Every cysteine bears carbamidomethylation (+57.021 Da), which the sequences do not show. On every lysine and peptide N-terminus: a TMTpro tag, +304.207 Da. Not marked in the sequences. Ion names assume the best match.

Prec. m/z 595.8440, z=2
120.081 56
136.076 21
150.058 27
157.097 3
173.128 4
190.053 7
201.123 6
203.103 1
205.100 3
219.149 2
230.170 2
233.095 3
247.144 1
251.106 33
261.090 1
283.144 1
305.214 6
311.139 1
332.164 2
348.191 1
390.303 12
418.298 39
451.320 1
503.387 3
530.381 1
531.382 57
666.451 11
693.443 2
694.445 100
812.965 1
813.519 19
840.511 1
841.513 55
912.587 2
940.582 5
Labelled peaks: {"120.08": "F immonium", "136.08": "Y immonium", "150.06": "y1", "173.13": "internal-VT-CO", "201.12": "internal-VT", "219.15": "internal-FV-CO", "233.10": "y2-H2O", "247.14": "internal-FV", "251.11": "y2", "283.14": "internal-YF-CO", "305.21": "tag ion", "311.14": "internal-YF", "332.16": "y3-H2O", "348.19": "internal-FVT", "390.30": "a1", "418.30": "b1", "503.39": "a2", "531.38": "b2", "666.45": "a3", "694.45": "b3", "813.52": "a4", "841.51": "b4", "912.59": "a5", "940.58": "b5"}
Suggested sequence: IIYFVTM 0.99
Theoretical neutral mass: 1189.6742 Da
Explained intensity: 95%
Bonds covered: 6 of 6
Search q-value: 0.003
Precursor neutral mass: 1189.673 Da
Termini: one end was not made by the enzyme

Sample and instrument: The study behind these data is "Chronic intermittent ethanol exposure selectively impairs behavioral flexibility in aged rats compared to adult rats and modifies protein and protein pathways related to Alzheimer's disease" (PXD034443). This sample is of Rattus norvegicus origin. Experimental condition: material: hippocampus; time: young adult (8 weeks old at start); tmt mix: ethanol gavage and water gavage rats; fraction: 23. Enzyme used for proteolysis: trypsin. Instrument: Q Exactive HF.